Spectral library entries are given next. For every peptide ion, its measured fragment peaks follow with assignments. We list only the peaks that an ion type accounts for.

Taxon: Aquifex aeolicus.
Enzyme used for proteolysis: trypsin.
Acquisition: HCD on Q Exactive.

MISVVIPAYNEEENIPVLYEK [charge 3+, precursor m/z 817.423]
169.097 [12] = int(PA)
185.165 [13] = int(VI-CO)
187.108 [11] = int(SV)
197.129 [12] = int(PV)
213.160 [22] = int(VI)
217.137 [48] = a2
245.131 [21] = b2
258.145 [12] = y2-H2O
276.155 [16] = y2
286.176 [27] = int(SVV)
310.212 [12] = int(VIP)
314.152 [18] = b3-H2O
332.162 [16] = b3
381.250 [9] = int(VIPA)
399.261 [13] = int(ISVV)
413.221 [24] = b4-H2O
431.231 [14] = b4
439.217 [23] = y3
446.202 [10] = int(PAYN)
512.286 [19] = b5-H2O
530.300 [27] = b5
552.303 [25] = y4
575.245 [14] = int(PAYNE)
643.386 [9] = b6
748.424 [100] = y6
861.509 [10] = y7
904.443 [14] = y15(2+)
975.549 [14] = y8
1104.594 [16] = y9
1233.637 [12] = y10
1476.715 [7] = y12
Probability correct: 99%

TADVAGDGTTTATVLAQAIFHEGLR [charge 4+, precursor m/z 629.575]
173.092 [78] = b2
175.119 [34] = y1
286.138 [32] = int(ADV)
288.119 [100] = b3
359.194 [27] = a4
387.187 [31] = b4
527.280 [29] = y9-NH3(2+)
571.310 [59] = y10(2+)
594.301 [32] = y5-NH3
611.326 [52] = y5
627.851 [96] = y11(2+)
677.385 [39] = y12(2+)
727.910 [59] = y13(2+)
758.395 [98] = y6
763.428 [33] = y14(2+)
763.930 [33] = y14(2+) isotope
871.486 [62] = y7
942.509 [80] = y8
1070.573 [58] = y9
1141.609 [64] = y10
1254.690 [33] = y11
Probability correct: 99%

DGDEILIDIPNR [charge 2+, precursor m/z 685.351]
173.056 [9] = b2
175.119 [9] = y1
215.138 [9] = int(EI-CO)
243.133 [6] = int(EI)
245.076 [14] = int(DE)
288.083 [34] = b3
302.098 [8] = int(GDE)
358.158 [7] = int(DEI)
369.186 [10] = y3-NH3
386.214 [43] = y3
389.132 [8] = a4
399.114 [11] = b4-H2O
417.125 [51] = b4
499.298 [66] = y4
502.213 [14] = a5
512.198 [8] = b5-H2O
530.208 [23] = b5
614.325 [47] = y5
643.288 [14] = b6
727.409 [56] = y6
840.493 [100] = y7
953.579 [21] = y8
Probability correct: 99%

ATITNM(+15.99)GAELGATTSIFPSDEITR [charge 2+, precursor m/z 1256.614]
175.119 [8] = y1
268.165 [4] = b3-H2O
276.165 [5] = y2
389.249 [4] = y3
518.295 [13] = y4
631.281 [6] = b6-NH3
648.300 [4] = b6
720.351 [5] = y6
759.340 [4] = b8-NH3
817.405 [100] = y7
887.400 [8] = b9-H2O
888.385 [5] = b9-NH3
905.412 [8] = b9
947.449 [4] = y8-NH3
964.472 [60] = y8
1000.481 [6] = b10-H2O
1018.491 [5] = b10
1077.557 [12] = y9
1146.546 [5] = b12
1164.589 [21] = y10
1265.636 [19] = y11
1366.687 [27] = y12
1437.717 [18] = y13
1476.727 [5] = y14-H2O
1494.743 [68] = y14
1607.833 [30] = y15
1736.869 [21] = y16
1807.894 [6] = y17
1864.924 [21] = y18
2011.952 [5] = y19
Probability correct: 99%

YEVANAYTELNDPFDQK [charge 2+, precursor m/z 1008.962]
186.087 [6] = int(AN)
257.124 [7] = int(ANA)
257.160 [6] = y2-H2O
258.144 [7] = y2-NH3
265.118 [27] = a2
275.171 [13] = y2
285.155 [8] = int(VAN)
293.113 [76] = b2
300.155 [5] = int(EVA)
349.150 [5] = int(NAY)
356.194 [6] = int(VANA)
360.156 [5] = int(DPF)
390.197 [9] = y3
392.182 [27] = b3
463.218 [7] = b4
488.213 [5] = int(PFDQ)
560.236 [14] = b5-NH3
616.308 [7] = y5-H2O
617.298 [5] = y5-NH3
631.272 [12] = b6-NH3
634.319 [100] = y5
648.299 [15] = b6
749.344 [15] = y6
863.389 [19] = y7
976.474 [21] = y8
1105.515 [19] = y9
1206.562 [44] = y10
1351.613 [5] = y11-H2O
1369.626 [46] = y11
1440.661 [22] = y12
1554.708 [22] = y13
1625.746 [17] = y14
Probability correct: 99%